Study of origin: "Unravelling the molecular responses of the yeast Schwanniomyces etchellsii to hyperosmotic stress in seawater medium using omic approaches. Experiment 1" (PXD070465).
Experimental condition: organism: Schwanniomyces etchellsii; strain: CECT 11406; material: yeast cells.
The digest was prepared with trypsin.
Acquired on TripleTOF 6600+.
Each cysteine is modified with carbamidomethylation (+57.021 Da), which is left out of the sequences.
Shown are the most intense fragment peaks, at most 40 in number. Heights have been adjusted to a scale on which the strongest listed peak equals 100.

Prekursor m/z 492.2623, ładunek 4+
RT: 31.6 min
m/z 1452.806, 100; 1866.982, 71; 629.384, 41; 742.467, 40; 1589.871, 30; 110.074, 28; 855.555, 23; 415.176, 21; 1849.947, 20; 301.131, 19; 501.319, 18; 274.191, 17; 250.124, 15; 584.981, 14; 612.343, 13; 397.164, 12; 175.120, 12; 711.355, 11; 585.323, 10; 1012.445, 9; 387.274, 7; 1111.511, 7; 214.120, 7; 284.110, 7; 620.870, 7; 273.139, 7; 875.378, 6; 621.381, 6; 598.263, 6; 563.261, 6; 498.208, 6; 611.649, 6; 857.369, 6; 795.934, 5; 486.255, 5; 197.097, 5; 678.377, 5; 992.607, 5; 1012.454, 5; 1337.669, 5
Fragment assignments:
| m/z | ion |
|---|---|
| 175.120 | y1 +R |
| 274.191 | y2 +V |
| 387.274 | y3 +L |
| 501.319 | y4 +N |
| 629.384 | y5 +Q |
| 742.467 | y6 +I |
| 855.555 | y7 +L |
| 992.607 | y8 +H |
| 620.870 | y10++ +FT |
| 678.377 | y11++ +D |
| 1452.806 | y12 +P |
| 1589.871 | y13 +H |
| 584.981 | y14+++ +Y |
| 1866.982 | y15 +N |
| 214.120 | b2 +VN |
| 1111.511 | b9 |
| 1337.669 | b11 +LI |
| 612.343 | y5-NH3 |
| 1849.947 | y15-NH3 |
| 197.097 | b2-NH3 |
| 273.139 | YH-CO internal |
| 301.131 | YH internal |
| 415.176 | NYH internal |
| 598.263 | PDFTH internal |
| 711.355 | PDFTHL internal |
| 110.074 | H immonium |
Best candidate: VNYHPDFTHLIQNLVR
Probability correct: 99%
Other candidates: none close
Mods: none
Formula: C90H136N26O24
Calculated mass: 1965.0221 Da
Precursor error: -1.0 ppm
Intensity explained: 84%
Precursor neutral mass: 1965.020 Da